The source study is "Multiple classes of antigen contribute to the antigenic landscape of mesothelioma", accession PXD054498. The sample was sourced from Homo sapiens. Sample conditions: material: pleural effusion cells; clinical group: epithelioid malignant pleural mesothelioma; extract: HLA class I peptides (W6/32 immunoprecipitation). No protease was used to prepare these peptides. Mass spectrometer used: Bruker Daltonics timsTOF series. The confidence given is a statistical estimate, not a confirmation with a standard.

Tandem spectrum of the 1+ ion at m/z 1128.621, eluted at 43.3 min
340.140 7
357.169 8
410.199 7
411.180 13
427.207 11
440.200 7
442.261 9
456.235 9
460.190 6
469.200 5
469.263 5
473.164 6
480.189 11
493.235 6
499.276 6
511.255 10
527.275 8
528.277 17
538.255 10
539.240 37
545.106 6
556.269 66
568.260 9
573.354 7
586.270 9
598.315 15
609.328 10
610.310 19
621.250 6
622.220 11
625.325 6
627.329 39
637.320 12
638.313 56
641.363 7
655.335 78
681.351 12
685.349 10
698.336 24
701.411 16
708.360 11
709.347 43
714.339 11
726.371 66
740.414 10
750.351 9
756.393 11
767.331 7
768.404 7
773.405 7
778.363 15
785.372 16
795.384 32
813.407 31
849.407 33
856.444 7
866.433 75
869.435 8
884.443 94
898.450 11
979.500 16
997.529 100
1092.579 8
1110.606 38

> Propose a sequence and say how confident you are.
QEVAQVASAIL
Confidence: very high, 99%
Alternatives: -

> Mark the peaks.
357.169: b3, 528.277: a5, 538.255: b5-H2O, 539.240: b5-NH3, 556.269: b5, 573.354: y6, 637.320: b6-H2O, 638.313: b6-NH3, 655.335: b6, 701.411: y7, 708.360: b7-H2O, 709.347: b7-NH3, 726.371: b7, 795.384: b8-H2O, 813.407: b8, 856.444: a9, 866.433: b9-H2O, 884.443: b9, 979.500: b10-H2O, 997.529: b10, 1110.606: prec-H2O

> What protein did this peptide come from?
Laminin subunit beta-3 (LAMB3, Q13751), residues 646 to 656.

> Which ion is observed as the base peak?
m/z 997.529 corresponds to b10, i.e. the first 10 residues (QEVAQVASAI), charge 1+.

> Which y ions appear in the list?
y6 and y7.

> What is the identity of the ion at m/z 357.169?
m/z 357.169 represents b3, namely the first 3 residues (QEV), charge 1+.